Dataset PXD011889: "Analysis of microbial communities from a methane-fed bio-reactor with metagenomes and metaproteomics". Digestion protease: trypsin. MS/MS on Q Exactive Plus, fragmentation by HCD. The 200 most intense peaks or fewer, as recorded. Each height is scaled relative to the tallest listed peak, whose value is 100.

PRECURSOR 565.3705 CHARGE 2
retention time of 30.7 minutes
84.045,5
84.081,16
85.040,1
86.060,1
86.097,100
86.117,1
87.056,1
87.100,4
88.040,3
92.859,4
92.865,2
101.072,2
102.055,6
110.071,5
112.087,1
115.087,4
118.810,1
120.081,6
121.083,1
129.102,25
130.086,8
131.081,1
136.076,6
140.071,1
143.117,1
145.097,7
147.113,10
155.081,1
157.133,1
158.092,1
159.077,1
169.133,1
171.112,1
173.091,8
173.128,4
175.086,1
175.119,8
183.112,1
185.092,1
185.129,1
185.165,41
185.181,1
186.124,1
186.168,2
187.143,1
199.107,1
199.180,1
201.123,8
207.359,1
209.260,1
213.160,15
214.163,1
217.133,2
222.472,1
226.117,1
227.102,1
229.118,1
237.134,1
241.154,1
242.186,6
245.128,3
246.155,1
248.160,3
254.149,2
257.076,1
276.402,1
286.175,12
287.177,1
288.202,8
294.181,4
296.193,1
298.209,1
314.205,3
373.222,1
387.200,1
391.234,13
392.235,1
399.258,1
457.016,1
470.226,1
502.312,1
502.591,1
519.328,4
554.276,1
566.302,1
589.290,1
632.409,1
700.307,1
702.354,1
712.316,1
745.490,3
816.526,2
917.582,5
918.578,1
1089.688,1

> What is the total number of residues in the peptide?
10 amino acid residues.

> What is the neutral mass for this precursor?
1128.726 Da, which is the difference m/z − 1.00728 multiplied by 2.

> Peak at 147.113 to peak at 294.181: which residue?
Gap of 147.068 observed, consistent with residue mass 147.068 for phenylalanine (F).

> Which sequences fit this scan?
IVTAIIKPFK [0.99]

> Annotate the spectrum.
147.113,y(1)
294.181,y(2)
391.234,y(3)
519.328,y(4)
632.409,y(5)
745.490,y(6)
816.526,y(7)
917.582,y(8)
213.160,b(2)
314.205,b(3)
129.102,y(1)-H2O
130.086,y(1)-NH3
373.222,y(3)-H2O
296.193,b(3)-H2O
185.165,a(2)
145.097,int(TA-CO)
155.081,int(TA-H2O)
157.133,int(AI-CO)
173.091,int(TA)
173.128,int(VT-CO)
183.112,int(VT-H2O)
185.129,int(AI)
201.123,int(VT)
217.133,int(PF-CO)
242.186,int(IK)
245.128,int(PF)
286.175,int(TAI)
399.258,int(TAII)
84.081,imm K-NH3
86.097,imm L/I
120.081,imm F
87.100,imm L/I M+1
121.083,imm F M+1
186.168,a(2) M+1
214.163,b(2) M+1
287.177,int(TAI) M+1
392.235,y(3) M+1
918.578,y(8) M+1

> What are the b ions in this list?
b2 and b3.